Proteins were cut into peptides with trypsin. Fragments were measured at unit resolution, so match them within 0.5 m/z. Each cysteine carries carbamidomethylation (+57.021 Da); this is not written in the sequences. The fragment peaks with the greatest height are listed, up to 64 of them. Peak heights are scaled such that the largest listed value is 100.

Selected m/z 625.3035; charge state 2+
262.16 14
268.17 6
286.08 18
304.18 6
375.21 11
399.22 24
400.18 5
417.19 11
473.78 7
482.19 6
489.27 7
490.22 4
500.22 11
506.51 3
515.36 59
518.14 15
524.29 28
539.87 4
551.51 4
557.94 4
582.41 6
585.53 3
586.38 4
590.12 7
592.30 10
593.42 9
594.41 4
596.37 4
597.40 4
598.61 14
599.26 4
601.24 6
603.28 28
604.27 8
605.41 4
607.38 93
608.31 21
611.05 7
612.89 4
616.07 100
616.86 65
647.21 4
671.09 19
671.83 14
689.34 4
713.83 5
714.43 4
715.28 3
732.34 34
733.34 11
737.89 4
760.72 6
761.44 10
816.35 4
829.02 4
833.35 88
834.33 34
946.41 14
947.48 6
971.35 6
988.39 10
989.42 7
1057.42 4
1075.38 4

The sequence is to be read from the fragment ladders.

The precursor ion (m/z 625.3035, charge 2+) has a neutral mass of 1248.592 Da.

y series, read from the C-terminus, starting from water plus a proton (19.018):
y2 262.16: +243.14 = a gap that fits D + K/Q, or E + N, or G + W, or R + S (order open)
y3 375.21: +113.05 = L/I
y4 489.27: +114.06 = N
y5 603.28: +114.01 = N
y6 732.34: +129.06 = E
y7 833.35: +101.01 = T
y8 946.41: +113.06 = L/I
Intact peptide (MH+) less the final y ion: 303.19 = a gap that fits F + R, or M(+15.99) + R (order open)

b series from the N-terminal end, starting value H+ (1.007):
b ion 304.18: +303.17 = a gap that fits F + R, or M(+15.99) + R (order open)
b ion 417.19: +113.01 = L/I
b ion 518.14: +100.95 = T
b ion 647.21: +129.07 = E
b ion 761.44: +114.23 = N
b ion 988.39: +226.95 = a gap that fits A + R, or K/Q + V, or L/I + N (order open)
b ion 1075.38: +86.99 = S
From the final b ion to the whole peptide (MH+ minus water): 156.21 = R

So far the sequence reads [gap 303.17]LTENNLSR, with masses in place of the unread parts. L stands for leucine or isoleucine, which have the same mass.

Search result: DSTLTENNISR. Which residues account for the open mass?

- DST: calculated 303.107, observed 303.17
Whole peptide: calculated 1248.595 Da, measured 1248.592.

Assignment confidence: 99%
Labelled peaks: 262.16 y2 | 286.08 b3-H2O | 304.18 b3 | 375.21 y3 | 399.22 b4-H2O | 417.19 b4 | 473.78 y8++ | 489.27 y4 | 500.22 b5-H2O | 515.36 y9-H2O++ | 518.14 b5 | 524.29 y9++ | 603.28 y5 | 604.27 y5 M+1 | 616.07 parent-H2O++ | 647.21 b6 | 732.34 y6 | 733.34 y6 M+1 | 761.44 b7 | 816.35 y7-NH3 | 833.35 y7 | 834.33 y7 M+1 | 946.41 y8 | 947.48 y8 M+1 | 971.35 b9-NH3 | 988.39 b9 | 989.42 b9 M+1 | 1057.42 b10-H2O | 1075.38 b10